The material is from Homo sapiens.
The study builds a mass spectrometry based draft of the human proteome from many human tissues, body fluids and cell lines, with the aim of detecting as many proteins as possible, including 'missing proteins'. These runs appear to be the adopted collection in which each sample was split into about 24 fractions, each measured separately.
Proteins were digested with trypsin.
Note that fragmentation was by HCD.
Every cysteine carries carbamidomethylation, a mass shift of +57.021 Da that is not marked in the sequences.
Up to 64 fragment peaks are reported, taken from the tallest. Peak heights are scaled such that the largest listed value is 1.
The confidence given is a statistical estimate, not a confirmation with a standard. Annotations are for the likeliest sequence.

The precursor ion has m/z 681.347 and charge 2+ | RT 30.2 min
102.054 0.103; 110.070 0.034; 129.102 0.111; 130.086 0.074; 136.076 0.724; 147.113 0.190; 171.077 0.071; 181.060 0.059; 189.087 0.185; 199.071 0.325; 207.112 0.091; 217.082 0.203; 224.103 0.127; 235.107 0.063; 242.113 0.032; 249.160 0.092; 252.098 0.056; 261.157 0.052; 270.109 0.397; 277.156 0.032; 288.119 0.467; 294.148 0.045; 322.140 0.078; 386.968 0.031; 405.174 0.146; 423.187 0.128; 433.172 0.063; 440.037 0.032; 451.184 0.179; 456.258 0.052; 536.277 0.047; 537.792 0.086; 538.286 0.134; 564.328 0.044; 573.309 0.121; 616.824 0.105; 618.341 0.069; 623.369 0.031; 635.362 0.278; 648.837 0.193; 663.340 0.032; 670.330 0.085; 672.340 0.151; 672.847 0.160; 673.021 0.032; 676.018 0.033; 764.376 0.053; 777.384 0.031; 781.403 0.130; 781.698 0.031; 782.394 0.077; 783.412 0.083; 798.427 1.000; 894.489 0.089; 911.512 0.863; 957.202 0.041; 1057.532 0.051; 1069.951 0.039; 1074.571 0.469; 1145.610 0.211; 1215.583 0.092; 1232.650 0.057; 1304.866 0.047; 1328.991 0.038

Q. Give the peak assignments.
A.
102.054 a1
129.102 y1-H2O
130.086 y1-NH3
136.076 imm(Y)
147.113 y1
189.087 a2
199.071 b2-H2O
207.112 int(AY-CO)
217.082 b2
235.107 int(AY)
249.160 int(YL-CO)
261.157 y2
270.109 b3-H2O
277.156 int(YL)
288.119 b3
322.140 int(SAY)
423.187 a4
433.172 b4-H2O
451.184 b4
456.258 y7 2+
537.792 y8 2+
564.328 y4
573.309 y9 2+
616.824 y10 2+
618.341 y5-NH3
635.362 y5
672.340 precursor-H2O 2+
672.847 precursor-H2O 2+ M+1
781.403 y6-NH3
798.427 y6
894.489 y7-NH3
911.512 y7
1074.571 y8
1145.610 y9
1215.583 b10
1232.650 y10

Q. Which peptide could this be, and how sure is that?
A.
- ESAYLYARFNK (prob. 99%)

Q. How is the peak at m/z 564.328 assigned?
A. The peak at m/z 564.328 comes from y4, that is, the last 4 residues (RFNK), charge 1+.

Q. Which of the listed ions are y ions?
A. y1, y2, y4, y5, y6, y7, y8, y9 and y10.